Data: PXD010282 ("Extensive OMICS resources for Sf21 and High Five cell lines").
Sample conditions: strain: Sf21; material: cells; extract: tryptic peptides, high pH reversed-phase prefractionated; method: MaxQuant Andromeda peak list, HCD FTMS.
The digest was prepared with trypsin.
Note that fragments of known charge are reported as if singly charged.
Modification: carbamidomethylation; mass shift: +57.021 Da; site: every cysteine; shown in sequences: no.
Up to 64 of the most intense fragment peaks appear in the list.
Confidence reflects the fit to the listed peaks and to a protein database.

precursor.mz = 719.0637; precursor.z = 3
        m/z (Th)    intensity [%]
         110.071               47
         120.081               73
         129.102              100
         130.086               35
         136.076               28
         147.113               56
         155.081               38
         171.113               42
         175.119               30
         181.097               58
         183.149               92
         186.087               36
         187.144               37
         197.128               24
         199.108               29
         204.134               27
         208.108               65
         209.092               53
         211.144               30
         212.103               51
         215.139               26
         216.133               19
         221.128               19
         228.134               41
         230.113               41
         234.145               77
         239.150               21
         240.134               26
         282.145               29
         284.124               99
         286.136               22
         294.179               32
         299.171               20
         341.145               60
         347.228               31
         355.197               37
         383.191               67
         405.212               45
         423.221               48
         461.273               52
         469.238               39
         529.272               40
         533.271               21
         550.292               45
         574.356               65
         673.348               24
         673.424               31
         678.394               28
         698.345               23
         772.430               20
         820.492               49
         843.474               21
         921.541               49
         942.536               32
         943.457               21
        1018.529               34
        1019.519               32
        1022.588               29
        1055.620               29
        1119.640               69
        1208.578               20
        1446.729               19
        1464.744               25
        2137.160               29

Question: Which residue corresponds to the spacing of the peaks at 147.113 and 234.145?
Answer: Observed difference: 87.032. Matching residue: serine (S). Residue mass: 87.032.

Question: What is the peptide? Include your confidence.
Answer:
* QPLTQKPNEPTTFVLNLSK, 99%

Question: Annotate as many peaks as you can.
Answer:
120.081,F immonium
129.102,y1-H2O
130.086,y1-NH3
147.113,y1
208.108,b2-H2O
209.092,b2-NH3
216.133,y2-H2O
234.145,y2
341.145,int. PNE
347.228,y3
423.221,b4-NH3
461.273,y4
469.238,int. KPNE
550.292,b5-H2O
574.356,y5
673.348,y12-NH3²⁺
673.424,y6
678.394,b6-H2O
820.492,y7
921.541,y8
1018.529,b9-H2O
1019.519,b9-NH3
1022.588,y9
1119.640,y10
1464.744,b13-H2O

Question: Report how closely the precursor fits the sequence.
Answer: m/z (calc) = 719.0634; error = +0.4 ppm.

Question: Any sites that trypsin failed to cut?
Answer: Zero.